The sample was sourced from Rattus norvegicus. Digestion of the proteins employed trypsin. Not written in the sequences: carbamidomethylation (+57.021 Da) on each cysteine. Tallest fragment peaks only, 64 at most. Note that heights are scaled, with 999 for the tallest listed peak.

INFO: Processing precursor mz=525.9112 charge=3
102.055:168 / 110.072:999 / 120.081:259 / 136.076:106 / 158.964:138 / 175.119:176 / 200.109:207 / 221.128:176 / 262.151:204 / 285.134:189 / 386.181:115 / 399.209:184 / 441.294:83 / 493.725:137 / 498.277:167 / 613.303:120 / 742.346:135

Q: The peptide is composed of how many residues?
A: A total of 13 residues.

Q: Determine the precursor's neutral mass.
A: A neutral mass of 1574.712 Da follows from (m/z − 1.00728) × 3.

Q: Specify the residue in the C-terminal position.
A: R = arginine.

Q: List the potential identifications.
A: TFHFDSVEDVHSR - 99%

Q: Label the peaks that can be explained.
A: y1 +R 175.119, y2 +S 262.151, y3 +H 399.209, y3²⁺ 200.109, y4 +V 498.277, y5 +D 613.303, y6 +E 742.346, b3 +TFH 386.181, a2 221.128, FH internal 285.134, E immonium 102.055, H immonium 110.072, F immonium 120.081

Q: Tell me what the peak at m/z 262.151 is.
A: The signal at m/z 262.151 corresponds to y2, namely the last 2 residues (SR), charge 1+.

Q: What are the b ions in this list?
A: b3.

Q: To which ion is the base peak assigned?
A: What appears at m/z 110.072 is H immonium, namely the immonium ion of histidine.

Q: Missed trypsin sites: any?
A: No missed cleavages.